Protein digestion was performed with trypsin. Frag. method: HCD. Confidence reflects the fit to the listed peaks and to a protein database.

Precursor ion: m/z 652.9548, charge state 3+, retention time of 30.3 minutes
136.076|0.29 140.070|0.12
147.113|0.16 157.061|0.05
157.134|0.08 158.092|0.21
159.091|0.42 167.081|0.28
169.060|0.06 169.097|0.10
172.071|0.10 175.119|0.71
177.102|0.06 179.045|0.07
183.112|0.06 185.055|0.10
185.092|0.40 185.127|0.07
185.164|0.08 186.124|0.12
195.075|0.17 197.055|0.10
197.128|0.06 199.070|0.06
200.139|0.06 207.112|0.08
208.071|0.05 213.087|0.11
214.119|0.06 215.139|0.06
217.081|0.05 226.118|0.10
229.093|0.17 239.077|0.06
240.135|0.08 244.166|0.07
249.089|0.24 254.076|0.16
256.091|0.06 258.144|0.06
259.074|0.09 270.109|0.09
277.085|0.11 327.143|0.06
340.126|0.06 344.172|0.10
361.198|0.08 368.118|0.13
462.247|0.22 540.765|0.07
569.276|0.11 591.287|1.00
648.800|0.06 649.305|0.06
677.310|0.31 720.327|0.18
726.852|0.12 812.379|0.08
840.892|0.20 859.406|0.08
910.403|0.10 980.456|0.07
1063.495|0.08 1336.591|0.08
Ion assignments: 158.092 -> y1-NH3, 159.091 -> imm(W), 172.071 -> GN internal, 175.119 -> y1, 186.124 -> NV-CO internal, 199.070 -> DT-H2O internal, 213.087 -> b2-CH4SO, 214.119 -> NV internal, 217.081 -> DT internal, 229.093 -> GGN internal, 249.089 -> a2, 259.074 -> b2-H2O, 270.109 -> b3-CH4SO, 277.085 -> b2, 344.172 -> y2-NH3, 361.198 -> y2, 462.247 -> y3, 540.765 -> y8²⁺, 591.287 -> y4, 648.800 -> y10²⁺, 649.305 -> y10²⁺ M+1, 677.310 -> y11²⁺, 720.327 -> y5, 726.852 -> y12²⁺, 812.379 -> y14²⁺, 840.892 -> y15²⁺, 859.406 -> y6-NH3, 1063.495 -> y8-NH3, 1336.591 -> y11-NH3
Match: M(ox)EGGNVGDTGFREETWR
Estimated confidence: 99%
PTMs: oxidation on M1 | Chemical formula: C81H121N25O30S | Calculated mass: 1955.8432 Da | Error: -0.3 ppm | Intensity explained: 59% | Neutral mass: 1955.843 Da | Residues whose order the peaks leave open: M1-E2, G4-N5, D8-T9, G10-R12